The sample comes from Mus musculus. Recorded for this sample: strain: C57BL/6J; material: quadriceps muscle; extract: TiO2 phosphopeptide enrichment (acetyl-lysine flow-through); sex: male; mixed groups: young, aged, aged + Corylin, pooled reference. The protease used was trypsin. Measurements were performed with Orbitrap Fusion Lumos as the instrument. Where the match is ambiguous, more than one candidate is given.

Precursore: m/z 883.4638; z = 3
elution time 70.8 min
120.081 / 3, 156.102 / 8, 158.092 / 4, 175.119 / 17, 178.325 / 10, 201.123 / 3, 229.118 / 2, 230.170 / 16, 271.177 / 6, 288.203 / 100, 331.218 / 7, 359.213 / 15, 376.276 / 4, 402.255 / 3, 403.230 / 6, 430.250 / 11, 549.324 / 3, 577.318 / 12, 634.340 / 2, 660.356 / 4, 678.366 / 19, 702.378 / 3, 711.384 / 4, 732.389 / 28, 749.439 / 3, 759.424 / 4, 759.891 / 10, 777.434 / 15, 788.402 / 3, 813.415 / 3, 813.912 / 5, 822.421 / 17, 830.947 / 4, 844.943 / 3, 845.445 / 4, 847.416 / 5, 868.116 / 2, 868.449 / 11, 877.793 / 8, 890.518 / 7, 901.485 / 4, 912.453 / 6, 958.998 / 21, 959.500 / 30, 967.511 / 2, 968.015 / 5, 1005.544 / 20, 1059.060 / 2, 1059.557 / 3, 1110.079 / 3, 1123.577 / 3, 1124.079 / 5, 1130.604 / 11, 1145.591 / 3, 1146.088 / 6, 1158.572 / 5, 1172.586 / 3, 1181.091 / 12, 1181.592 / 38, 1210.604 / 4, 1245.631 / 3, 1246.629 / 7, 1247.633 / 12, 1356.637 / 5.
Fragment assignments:
m/z 175.119: y1
m/z 288.203: y2
m/z 403.230: y3
m/z 732.389: y5
m/z 847.416: y6
m/z 1130.604: y9
m/z 1245.631: y10
m/z 822.421: y13^2
m/z 1110.079: y18^2
m/z 1145.591: y19^2
m/z 359.213: b1
m/z 430.250: b2
m/z 577.318: b3
m/z 678.366: b4
m/z 777.434: b5
m/z 890.518: b6
m/z 1005.544: b7
m/z 702.378: b10^2
m/z 759.891: b11^2
m/z 788.402: b12^2
m/z 844.943: b13^2
m/z 901.485: b14^2
m/z 958.998: b15^2
m/z 1059.060: b16^2
m/z 1123.577: b17^2
m/z 1181.091: b18^2
m/z 158.092: y1-NH3
m/z 271.177: y2-NH3
m/z 813.415: y13-H2O^2
m/z 813.912: y13-NH3^2
m/z 660.356: b4-H2O
m/z 759.424: b5-H2O
m/z 1172.586: b18-NH3^2
m/z 331.218: a1
m/z 402.255: a2
m/z 549.324: a3
m/z 749.439: a5
m/z 877.793: precursor-NH3^3
m/z 201.123: internal TV
m/z 229.118: internal ID
m/z 120.081: immonium F
m/z 230.170: intact tag
m/z 845.445: b13^2+i
m/z 959.500: b15^2+i
m/z 1059.557: b16^2+i
m/z 1124.079: b17^2+i
m/z 1146.088: y19^2+i
Rank 1: [+229.1629]-EAFTVIDQNRDGIIDK[+72.0211]EDLR
Certainty: more likely than not, 75%
Observed mass: 2647.370 Da